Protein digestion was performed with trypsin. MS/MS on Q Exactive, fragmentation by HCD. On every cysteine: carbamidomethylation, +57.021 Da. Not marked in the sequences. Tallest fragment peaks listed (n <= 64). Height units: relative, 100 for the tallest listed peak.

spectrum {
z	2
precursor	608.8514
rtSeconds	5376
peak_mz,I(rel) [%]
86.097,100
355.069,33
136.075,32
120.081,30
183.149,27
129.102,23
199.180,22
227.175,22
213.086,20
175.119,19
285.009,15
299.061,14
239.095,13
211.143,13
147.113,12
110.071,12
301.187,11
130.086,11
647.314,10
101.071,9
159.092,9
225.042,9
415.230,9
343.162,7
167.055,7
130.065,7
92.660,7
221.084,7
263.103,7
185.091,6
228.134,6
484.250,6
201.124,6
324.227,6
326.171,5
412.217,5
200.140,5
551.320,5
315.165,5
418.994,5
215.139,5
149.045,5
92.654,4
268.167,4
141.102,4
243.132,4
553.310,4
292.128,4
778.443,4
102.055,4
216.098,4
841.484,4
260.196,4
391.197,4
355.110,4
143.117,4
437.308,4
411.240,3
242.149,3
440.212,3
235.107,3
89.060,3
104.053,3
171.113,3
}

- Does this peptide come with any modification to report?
  No, nothing to report.

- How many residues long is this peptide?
  10 residues.

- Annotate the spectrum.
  [(86.097, "Imm-L/I"), (136.075, "Imm-Y"), (183.149, "a2+"), (129.102, "y1-H2O+"), (211.143, "b2+"), (147.113, "y1+"), (130.086, "y1-NH3+"), (101.071, "Imm-Q"), (343.162, "int DIN"), (326.171, "b3+"), (551.320, "y4+"), (778.443, "y6+"), (260.196, "y2+"), (391.197, "int NIY"), (440.212, "int PDIN")]

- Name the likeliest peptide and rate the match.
  LPDINIYQLK
Reliability: very high
Other contenders: -

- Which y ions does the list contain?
  y1, y2, y4 and y6.

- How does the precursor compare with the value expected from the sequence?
  The deviation from the calculated m/z of 608.8504 is +1.6 ppm.

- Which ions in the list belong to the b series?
  b2 and b3.